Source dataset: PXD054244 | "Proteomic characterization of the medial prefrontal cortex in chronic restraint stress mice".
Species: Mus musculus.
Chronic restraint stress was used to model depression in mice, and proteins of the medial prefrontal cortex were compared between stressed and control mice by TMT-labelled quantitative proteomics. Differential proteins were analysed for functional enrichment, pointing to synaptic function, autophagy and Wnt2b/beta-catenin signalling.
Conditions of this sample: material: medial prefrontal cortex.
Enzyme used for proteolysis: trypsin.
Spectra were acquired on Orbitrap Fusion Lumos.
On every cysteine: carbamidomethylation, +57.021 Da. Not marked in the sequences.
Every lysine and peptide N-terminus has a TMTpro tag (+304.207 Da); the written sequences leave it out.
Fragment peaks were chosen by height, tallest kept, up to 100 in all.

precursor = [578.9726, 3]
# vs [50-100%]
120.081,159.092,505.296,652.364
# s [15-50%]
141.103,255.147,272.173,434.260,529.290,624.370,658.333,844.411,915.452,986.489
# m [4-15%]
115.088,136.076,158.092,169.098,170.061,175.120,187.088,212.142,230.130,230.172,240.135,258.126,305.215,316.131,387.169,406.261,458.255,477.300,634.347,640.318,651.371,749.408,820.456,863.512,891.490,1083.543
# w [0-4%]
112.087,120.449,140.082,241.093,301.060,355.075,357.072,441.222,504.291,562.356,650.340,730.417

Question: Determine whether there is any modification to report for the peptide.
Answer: No modifications to list.

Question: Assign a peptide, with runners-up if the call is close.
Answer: EAFPAAWEAWPR
Assignment confidence: almost certain, 99%

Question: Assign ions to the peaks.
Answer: y1 175.120 | y2 272.173 | y3 458.255 | y4 529.290 | y5 658.333 | y6 844.411 | y7 915.452 | y8 986.489 | y9 1083.543 | b1 434.260 | b2 505.296 | b3 652.364 | b5 820.456 | b6 891.490 | y1-NH3 158.092 | y2-NH3 255.147 | y3-NH3 441.222 | y5-H2O 640.318 | a1 406.261 | a2 477.300 | a3 624.370 | int(PA-CO) 141.103 | int(PA) 169.098 | int(AW-CO) 230.130 | int(PAA) 240.135 | int(AW) 258.126 | int(WE) 316.131 | int(AWE) 387.169 | imm. R-NH3 112.087 | imm. F 120.081 | imm. W 159.092 | whole tag 305.215